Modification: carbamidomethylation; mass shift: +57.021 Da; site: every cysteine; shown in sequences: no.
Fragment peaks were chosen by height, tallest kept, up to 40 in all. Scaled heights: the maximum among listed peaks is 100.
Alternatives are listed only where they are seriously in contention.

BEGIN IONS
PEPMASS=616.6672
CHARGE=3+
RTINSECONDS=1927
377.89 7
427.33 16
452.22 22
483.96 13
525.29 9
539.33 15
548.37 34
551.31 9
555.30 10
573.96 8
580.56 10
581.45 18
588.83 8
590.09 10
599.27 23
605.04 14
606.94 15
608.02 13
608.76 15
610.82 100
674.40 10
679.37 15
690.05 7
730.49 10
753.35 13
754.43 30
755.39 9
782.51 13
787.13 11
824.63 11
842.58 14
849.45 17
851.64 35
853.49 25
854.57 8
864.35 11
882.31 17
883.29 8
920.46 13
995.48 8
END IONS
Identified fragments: {"754.43": "y6", "853.49": "y7", "427.33": "y7++", "483.96": "y8++", "548.37": "y9++", "690.05": "y12++", "824.63": "y14++", "573.96": "y15+++", "753.35": "b7", "882.31": "b8", "995.48": "b9", "730.49": "b13++", "787.13": "b14++", "851.64": "b15++", "452.22": "b4-H2O", "842.58": "b15-H2O++", "610.82": "parent-H2O+++", "755.39": "y6 isotope", "854.57": "y7 isotope", "883.29": "b8 isotope"}
Proposed sequence: EALRPAN(deam)EIVDHLLEK [strong, 90%]
PTMs: deamidation on N7
Formula: C81H134N22O27
Mass error: +0.5 ppm
Matched intensity: 61%
Precursor neutral mass: 1846.980 Da

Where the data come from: Organism of origin: Eubacterium limosum. Proteome of Eubacterium limosum grown on gamma-butyrobetaine to identify enzymes for its demethylation. Four biological replicate cultures were analyzed; comparison to lactate-grown cells comes from earlier datasets. Proteins were cut into peptides with trypsin. Analysis was carried out on Orbitrap Fusion. Fragment masses are of low resolution, good to about 0.5 m/z.